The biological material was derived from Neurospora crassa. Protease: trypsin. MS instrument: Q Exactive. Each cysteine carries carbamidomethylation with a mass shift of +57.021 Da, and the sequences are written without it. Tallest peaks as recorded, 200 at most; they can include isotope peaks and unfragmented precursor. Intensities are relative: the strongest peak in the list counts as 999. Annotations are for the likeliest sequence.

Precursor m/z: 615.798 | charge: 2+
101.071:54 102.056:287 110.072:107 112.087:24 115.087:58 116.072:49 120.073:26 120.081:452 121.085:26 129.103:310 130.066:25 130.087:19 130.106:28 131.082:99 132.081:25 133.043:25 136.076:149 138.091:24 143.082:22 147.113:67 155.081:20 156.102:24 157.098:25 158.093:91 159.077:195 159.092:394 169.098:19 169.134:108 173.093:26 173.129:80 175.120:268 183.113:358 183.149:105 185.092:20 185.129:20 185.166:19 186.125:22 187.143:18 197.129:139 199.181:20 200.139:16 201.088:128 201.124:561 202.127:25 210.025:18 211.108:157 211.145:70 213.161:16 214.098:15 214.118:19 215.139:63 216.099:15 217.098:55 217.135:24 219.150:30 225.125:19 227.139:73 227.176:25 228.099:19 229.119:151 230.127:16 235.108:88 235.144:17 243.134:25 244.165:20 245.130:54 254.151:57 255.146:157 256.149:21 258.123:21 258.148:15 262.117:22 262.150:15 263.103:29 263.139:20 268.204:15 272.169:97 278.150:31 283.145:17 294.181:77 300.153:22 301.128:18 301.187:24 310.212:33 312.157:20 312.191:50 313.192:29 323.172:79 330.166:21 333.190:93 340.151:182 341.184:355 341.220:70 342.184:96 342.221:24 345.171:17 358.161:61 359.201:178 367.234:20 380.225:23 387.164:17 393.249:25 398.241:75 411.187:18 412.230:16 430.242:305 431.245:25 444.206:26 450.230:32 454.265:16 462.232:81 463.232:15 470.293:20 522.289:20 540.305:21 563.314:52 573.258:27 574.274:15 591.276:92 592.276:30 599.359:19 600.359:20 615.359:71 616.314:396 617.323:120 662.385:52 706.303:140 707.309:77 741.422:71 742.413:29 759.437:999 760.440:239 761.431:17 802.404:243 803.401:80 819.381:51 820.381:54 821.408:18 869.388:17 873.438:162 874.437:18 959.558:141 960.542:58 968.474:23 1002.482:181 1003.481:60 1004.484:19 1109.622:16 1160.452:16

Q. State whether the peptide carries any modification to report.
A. No, none.

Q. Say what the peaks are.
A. 175.120: y_1 | 272.169: y_2 | 359.201: y_3 | 430.242: y_4 | 802.404: y_6 | 873.438: y_7 | 1002.482: y_8 | 229.119: b_2 | 358.161: b_3 | 158.093: y_1-NH3 | 255.146: y_2-NH3 | 412.230: y_4-H2O | 300.153: y_5-NH3 2+ | 211.108: b_2-H2O | 340.151: b_3-H2O | 411.187: b_4-H2O | 102.056: a_1 | 201.124: a_2 | 330.166: a_3 | 444.206: AWW internal | 112.087: immonium R-NH3 | 159.092: immonium W | 202.127: a_2 M+1 | 256.149: y_2-NH3 M+1 | 431.245: y_4 M+1 | 803.401: y_6 M+1 | 874.437: y_7 M+1 | 1003.481: y_8 M+1 | 1004.484: y_8 M+2

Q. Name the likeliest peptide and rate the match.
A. EVEAWWASPR
Est. probability: 99%

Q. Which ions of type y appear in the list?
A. y1, y2, y3, y4, y6, y7 and y8.

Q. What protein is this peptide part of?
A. methylisocitrate lyase (NCU02481, Q7SG83), residues 95 to 104.